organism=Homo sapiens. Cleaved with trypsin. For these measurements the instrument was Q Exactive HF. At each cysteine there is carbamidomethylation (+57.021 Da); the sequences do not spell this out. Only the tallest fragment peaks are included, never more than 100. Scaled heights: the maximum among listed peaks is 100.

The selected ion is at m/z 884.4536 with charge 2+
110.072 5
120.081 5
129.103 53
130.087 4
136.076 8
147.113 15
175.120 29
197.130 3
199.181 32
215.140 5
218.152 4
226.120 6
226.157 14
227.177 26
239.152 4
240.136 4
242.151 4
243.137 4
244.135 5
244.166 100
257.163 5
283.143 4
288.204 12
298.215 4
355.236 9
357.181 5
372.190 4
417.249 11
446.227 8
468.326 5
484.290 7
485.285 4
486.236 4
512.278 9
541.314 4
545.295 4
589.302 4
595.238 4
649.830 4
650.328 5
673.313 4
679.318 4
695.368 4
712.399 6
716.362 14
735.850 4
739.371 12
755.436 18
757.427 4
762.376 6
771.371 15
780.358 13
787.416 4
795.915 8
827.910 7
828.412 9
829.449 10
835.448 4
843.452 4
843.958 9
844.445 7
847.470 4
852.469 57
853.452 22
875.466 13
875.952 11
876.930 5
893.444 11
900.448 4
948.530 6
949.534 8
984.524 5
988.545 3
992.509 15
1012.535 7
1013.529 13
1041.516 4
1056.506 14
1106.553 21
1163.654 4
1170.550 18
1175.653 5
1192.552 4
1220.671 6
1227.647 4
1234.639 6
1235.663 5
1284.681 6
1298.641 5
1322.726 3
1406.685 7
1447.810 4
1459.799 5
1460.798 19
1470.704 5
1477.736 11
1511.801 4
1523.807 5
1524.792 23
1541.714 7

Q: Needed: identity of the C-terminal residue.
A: Arginine [R].

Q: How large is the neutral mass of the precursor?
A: Subtract 1.00728 from the m/z and multiply the result by 2: 1766.893 Da.

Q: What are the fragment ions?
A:
m/z 199.181: a2+
m/z 175.120: y1+
m/z 227.177: b2+
m/z 1106.553: y9-CH4SO+
m/z 1170.550: y9+
m/z 992.509: y8-CH4SO+
m/z 771.371: y13++
m/z 1056.506: y8+
m/z 716.362: y6-CH4SO+
m/z 780.358: y6+
m/z 875.466: b8+
m/z 739.371: y13-CH4SO++
m/z 288.204: y2+
m/z 893.444: y7+
m/z 1477.736: y13-CH4SO+
m/z 417.249: y3+
m/z 875.952: precursor-NH3++
m/z 829.449: y7-CH4SO+
m/z 828.412: y14++ M+1
m/z 355.236: b4+
m/z 795.915: y14-CH4SO++
m/z 136.076: imm. Y
m/z 1541.714: y13+
m/z 827.910: y14++
m/z 762.376: y13-H2O++
m/z 712.399: b7+
m/z 650.328: y10++ M+1
m/z 1298.641: y10+
m/z 1470.704: y12+
m/z 357.181: internal LAGD
m/z 242.151: internal LAG
m/z 298.215: b3+
m/z 649.830: y10++
m/z 695.368: b7-NH3+
m/z 372.190: internal AGDK
m/z 545.295: b10++
m/z 735.850: y12++
m/z 847.470: a8+
m/z 679.318: y5+
m/z 988.545: b9+

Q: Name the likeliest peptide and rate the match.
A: ILAGDKNYITM(ox)DELR
Match confidence: 99%

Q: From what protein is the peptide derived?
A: Alpha-actinin-1 (ACTN1, P12814), residues 835 to 849.

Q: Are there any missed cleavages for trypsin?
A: It contains 1, located after K6.

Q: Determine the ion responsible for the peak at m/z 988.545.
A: m/z: 988.545 | Ion: b9+ | Description: the first 9 residues (ILAGDKNYI), charge 1+